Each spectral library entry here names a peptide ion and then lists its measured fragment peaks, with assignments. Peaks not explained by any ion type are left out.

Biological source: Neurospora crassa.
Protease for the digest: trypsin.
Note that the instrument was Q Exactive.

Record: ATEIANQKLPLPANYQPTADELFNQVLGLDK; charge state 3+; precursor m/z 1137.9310
1. 101.072   196 = immonium Q
2. 102.055   116 = immonium E
3. 120.081   182 = immonium F
4. 129.103   281 = y1-H2O
5. 136.076   365 = immonium Y
6. 141.102   122 = int. PA-CO
7. 147.113   260 = y1
8. 155.082   346 = b2-H2O
9. 169.098   297 = int. PA
10. 171.114   162 = int. LG
11. 173.093   178 = b2
12. 181.098   209 = int. PT-H2O
13. 183.150   163 = int. LP-CO
14. 199.108   152 = int. PT
15. 211.145   146 = int. LP
16. 243.109   215 = int. NQ
17. 250.120   198 = int. NY-CO
18. 262.140   417 = y2
19. 278.115   158 = int. NY
20. 283.141   1000 = int. PAN
21. 284.124   655 = b3-H2O
22. 292.131   149 = int. YQ
23. 302.136   424 = b3
24. 375.223   123 = y3
25. 385.173   262 = int. PTAD
26. 406.173   181 = int. NYQ
27. 415.221   216 = b4
28. 432.247   726 = y4
29. 446.205   485 = int. PANY
30. 486.252   120 = b5
31. 514.220   137 = int. PTADE
32. 545.331   540 = y5
33. 574.262   573 = int. PANYQ
34. 627.300   170 = int. PTADEL
35. 644.401   210 = y6
36. 656.343   137 = int. PLPANY
37. 711.339   170 = b7-NH3
38. 728.358   226 = b7
39. 772.471   124 = y7
40. 830.440   124 = y15^2+
41. 886.501   351 = y8
42. 951.524   249 = b9-H2O
43. 969.539   647 = b9
44. 1033.575   399 = y9
45. 1146.660   173 = y10
46. 1179.677   474 = b11
47. 1275.703   141 = y11
48. 1461.761   133 = y13
49. 1659.874   393 = y15
Estimated probability: 0.99

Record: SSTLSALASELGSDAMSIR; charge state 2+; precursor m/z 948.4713
1. 158.093   104 = y1-NH3
2. 173.129   131 = int. LS-CO
3. 175.119   552 = y1
4. 183.114   90 = int. LS-H2O
5. 185.129   109 = int. AL
6. 187.145   138 = int. TL-CO
7. 197.129   109 = int. TL-H2O
8. 201.125   168 = int. LS
9. 215.140   169 = int. TL
10. 254.150   182 = int. LSA-H2O
11. 258.109   577 = b3-H2O
12. 272.160   224 = int. LSA
13. 276.119   126 = b3
14. 288.204   146 = y2
15. 343.197   130 = int. SALA
16. 358.207   87 = y3-NH3
17. 371.195   214 = b4-H2O
18. 375.237   255 = y3
19. 506.275   128 = y4
20. 529.262   220 = b6-H2O
21. 577.315   1000 = y5
22. 692.338   121 = y6
23. 779.373   282 = y7
24. 836.395   893 = y8
25. 1078.518   311 = y10
26. 1165.553   894 = y11
27. 1236.590   952 = y12
28. 1349.672   374 = y13
29. 1420.718   185 = y14
Estimated probability: 0.99

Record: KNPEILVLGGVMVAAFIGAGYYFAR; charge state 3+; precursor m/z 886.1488
1. 104.054   170 = immonium M
2. 120.081   255 = immonium F
3. 136.076   158 = immonium Y
4. 143.118   81 = int. LG-CO
5. 171.113   156 = int. LG
6. 175.119   244 = y1
7. 185.165   77 = int. LV-CO
8. 203.122   75 = int. VM-CO
9. 213.160   79 = int. LV
10. 214.119   81 = int. GGV
11. 219.114   47 = int. AF
12. 227.103   131 = int. PE
13. 227.176   41 = int. IL
14. 228.135   44 = int. LGG
15. 229.133   40 = y2-NH3
16. 231.117   61 = int. VM
17. 242.151   45 = int. VAA
18. 246.157   75 = y2
19. 270.183   47 = int. VLG
20. 302.154   52 = int. MVA
21. 327.203   51 = int. VLGG
22. 340.188   115 = int. PEI
23. 345.160   44 = int. GGVM
24. 376.198   64 = y3-NH3
25. 393.225   103 = y3
26. 453.273   69 = int. PEIL
27. 469.242   39 = b4
28. 482.796   40 = b9^2+
29. 511.307   81 = b10^2+
30. 556.288   121 = y4
31. 560.841   124 = b11^2+
32. 582.327   67 = b5
33. 626.363   79 = b12^2+
34. 675.896   47 = b13^2+
35. 695.412   84 = b6
36. 719.352   102 = y5
37. 776.372   368 = y6
38. 794.479   154 = b7
39. 847.411   280 = y7
40. 904.433   1000 = y8
41. 1017.518   379 = y9
42. 1021.607   237 = b10
43. 1120.677   205 = b11
44. 1164.587   245 = y10
45. 1235.623   164 = y11
46. 1251.726   90 = b12
47. 1306.661   118 = y12
Estimated probability: 0.99